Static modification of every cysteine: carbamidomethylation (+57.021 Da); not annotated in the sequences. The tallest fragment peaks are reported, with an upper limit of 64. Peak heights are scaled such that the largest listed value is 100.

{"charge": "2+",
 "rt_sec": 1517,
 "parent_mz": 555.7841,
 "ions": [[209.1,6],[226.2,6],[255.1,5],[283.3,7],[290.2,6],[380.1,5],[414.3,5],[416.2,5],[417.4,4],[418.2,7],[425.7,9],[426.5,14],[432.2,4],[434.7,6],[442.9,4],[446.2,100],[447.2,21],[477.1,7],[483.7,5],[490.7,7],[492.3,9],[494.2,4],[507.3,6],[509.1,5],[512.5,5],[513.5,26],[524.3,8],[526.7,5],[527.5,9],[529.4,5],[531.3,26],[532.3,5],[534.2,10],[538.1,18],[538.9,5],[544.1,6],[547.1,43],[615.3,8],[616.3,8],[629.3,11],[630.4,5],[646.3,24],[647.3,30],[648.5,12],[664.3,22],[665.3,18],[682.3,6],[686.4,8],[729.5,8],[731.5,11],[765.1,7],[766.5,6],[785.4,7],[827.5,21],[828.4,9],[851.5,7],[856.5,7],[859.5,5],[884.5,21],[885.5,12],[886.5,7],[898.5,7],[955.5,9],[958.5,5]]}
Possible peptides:
1) SGDWK(+6)GYTGK(+6), probability 0.99
Modifications: a heavy SILAC label on K5 and a heavy SILAC label on K10 | Calculated monoisotopic mass: 1109.5544 Da | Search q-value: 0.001 | Measured neutral mass: 1109.554 Da | Order not shown by the fragments: S1-D3, G6-G9
Labelled peaks:
mz,ion
531.3,y5+
851.5,y7+
426.5,y7++
446.2,b4+
958.5,b9+
647.3,y6-H2O+
884.5,b8-NH3+
418.2,a4+
547.1,precursor-H2O++
447.2,b4+ isotope
532.3,y5+ isotope
648.5,y6-H2O+ isotope
885.5,b8-NH3+ isotope

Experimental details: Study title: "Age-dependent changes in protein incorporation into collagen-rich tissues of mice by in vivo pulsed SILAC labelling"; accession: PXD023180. The analysed material came from Mus musculus. Experimental condition: treatment: pulsed SILAC heavy lysine diet. Digestion: trypsin. Fragmentation was carried out by CID. Fragment tolerance: 0.5 m/z.